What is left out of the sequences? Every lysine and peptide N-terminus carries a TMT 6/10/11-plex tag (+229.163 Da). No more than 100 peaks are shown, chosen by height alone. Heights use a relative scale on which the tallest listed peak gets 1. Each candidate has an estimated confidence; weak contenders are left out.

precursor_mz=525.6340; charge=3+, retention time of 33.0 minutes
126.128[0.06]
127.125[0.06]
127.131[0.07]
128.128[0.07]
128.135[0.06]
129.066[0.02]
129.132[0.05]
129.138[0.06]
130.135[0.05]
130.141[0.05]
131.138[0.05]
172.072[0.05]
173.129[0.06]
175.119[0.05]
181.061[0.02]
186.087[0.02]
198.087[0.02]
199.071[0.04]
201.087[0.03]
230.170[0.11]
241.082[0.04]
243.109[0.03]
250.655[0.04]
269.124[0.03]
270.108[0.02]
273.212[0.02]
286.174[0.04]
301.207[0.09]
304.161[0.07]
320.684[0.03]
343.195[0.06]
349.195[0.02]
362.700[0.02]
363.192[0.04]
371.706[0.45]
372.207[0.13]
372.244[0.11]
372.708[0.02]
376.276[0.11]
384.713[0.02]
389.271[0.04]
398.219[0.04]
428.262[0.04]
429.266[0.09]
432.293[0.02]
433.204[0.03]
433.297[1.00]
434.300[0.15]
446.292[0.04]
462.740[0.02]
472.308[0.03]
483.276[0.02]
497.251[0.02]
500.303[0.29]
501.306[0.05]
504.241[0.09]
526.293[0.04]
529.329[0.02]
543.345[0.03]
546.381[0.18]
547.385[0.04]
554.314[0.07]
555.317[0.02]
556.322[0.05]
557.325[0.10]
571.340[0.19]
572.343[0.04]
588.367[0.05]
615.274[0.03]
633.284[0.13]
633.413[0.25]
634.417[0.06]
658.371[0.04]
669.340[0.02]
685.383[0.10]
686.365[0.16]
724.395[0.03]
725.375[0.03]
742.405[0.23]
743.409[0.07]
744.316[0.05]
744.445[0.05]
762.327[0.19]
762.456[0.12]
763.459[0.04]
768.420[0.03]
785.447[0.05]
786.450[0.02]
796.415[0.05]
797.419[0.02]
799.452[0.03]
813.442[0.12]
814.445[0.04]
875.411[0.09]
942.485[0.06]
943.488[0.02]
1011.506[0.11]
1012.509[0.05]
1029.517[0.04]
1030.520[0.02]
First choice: AAQANGAESIGK
Probability correct: 99%
Chemical formula: C61[13C]8H117N17[15N]2O22
Mass error: -1.8 ppm
Matched intensity: 65%
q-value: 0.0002
Neutral mass: 1573.880 Da
Order taken from the database: none
Fragment annotation: 126.128 (reporter ion), 127.125 (reporter ion), 127.131 (reporter ion), 128.128 (reporter ion), 128.135 (reporter ion), 129.066 (internal-GA), 129.132 (reporter ion), 129.138 (reporter ion), 130.135 (reporter ion), 130.141 (reporter ion), 131.138 (reporter ion), 172.072 (internal-NG), 186.087 (internal-AN), 201.087 (internal-AE), 230.170 (tag ion), 243.109 (internal-ANG), 273.212 (a1), 301.207 (b1), 372.244 (b2), 376.276 (y1), 433.297 (y2), 434.300 (y2 iso1), 472.308 (a3), 483.276 (b3-NH3), 500.303 (b3), 501.306 (b3 iso1), 543.345 (a4), 546.381 (y3), 547.385 (y3 iso1), 554.314 (b4-NH3), 555.317 (b4-NH3 iso1), 571.340 (b4), 572.343 (b4 iso1), 633.413 (y4), 634.417 (y4 iso1), 685.383 (b5), 724.395 (b6-H2O), 725.375 (b6-NH3), 742.405 (b6), 743.409 (b6 iso1), 744.445 (y5-H2O), 762.456 (y5), 763.459 (y5 iso1), 785.447 (a7), 786.450 (a7 iso1), 796.415 (b7-NH3), 797.419 (b7-NH3 iso1), 813.442 (b7), 814.445 (b7 iso1), 942.485 (b8), 943.488 (b8 iso1), 1011.506 (b9-H2O), 1012.509 (b9-H2O iso1), 1029.517 (b9), 1030.520 (b9 iso1)

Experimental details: The biological material was derived from Drosophila melanogaster. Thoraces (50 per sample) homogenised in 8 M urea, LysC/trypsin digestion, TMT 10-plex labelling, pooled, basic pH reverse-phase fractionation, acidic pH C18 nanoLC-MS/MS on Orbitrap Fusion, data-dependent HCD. Sample conditions: run type: fraction series; strain: w1118; material: thorax (skeletal muscle), male; mixed conditions: age 1 week and 8 weeks; fraction: 12. Digestion enzyme: trypsin. These are HCD spectra acquired on Orbitrap Fusion.